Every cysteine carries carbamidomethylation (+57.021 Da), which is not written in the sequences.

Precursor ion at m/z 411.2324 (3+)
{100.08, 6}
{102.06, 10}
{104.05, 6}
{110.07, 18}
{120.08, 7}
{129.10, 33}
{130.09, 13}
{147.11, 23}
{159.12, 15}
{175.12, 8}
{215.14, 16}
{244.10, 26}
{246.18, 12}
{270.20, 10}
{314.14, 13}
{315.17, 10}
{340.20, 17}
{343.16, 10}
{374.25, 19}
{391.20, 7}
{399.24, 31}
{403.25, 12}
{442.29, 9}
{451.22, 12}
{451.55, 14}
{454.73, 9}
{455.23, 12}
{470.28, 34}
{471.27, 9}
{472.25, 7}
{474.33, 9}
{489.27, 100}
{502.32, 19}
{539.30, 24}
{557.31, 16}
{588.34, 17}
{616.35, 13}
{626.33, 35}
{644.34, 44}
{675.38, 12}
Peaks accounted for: y1 +K at 147.11; y2 +V at 246.18; y3 2+ +A at 159.12; y4 +G at 374.25; y5 +N(deam) at 489.27; y6 +V at 588.34; y7 +S at 675.38; b2 +RL at 270.20; b3 +E at 399.24; b4 +A at 470.28; b5 +S at 557.31; b6 +S at 644.34; y1-H2O at 129.10; y1-NH3 at 130.09; y5-NH3 at 472.25; b5-H2O at 539.30; b6-H2O at 626.33; a4 at 442.29; a6 at 616.35; internal N(deam)GA at 244.10; internal VN(deam)GA at 343.16; immonium E at 102.06
Possible sequences:
1. RLEASSVN(deam)GAVK (98%)
Formula: C51H90N16O19 | Calculated mass: 1230.6568 Da | Error: +15.0 ppm | Matched intensity: 71% | Bonds covered: 10 of 11 | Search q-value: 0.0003 | Protein's organism: Carnobacterium maltaromaticum | Neutral mass: 1230.675 Da | Residues the ladder does not order: R1-L2

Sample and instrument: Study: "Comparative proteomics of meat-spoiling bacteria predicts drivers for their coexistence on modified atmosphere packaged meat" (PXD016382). Sample conditions: material: bacterial cells; medium: meat simulation medium; time: exponential growth phase. Proteolysis: trypsin. Precursors were fragmented using HCD; instrument: Q Exactive HF-X.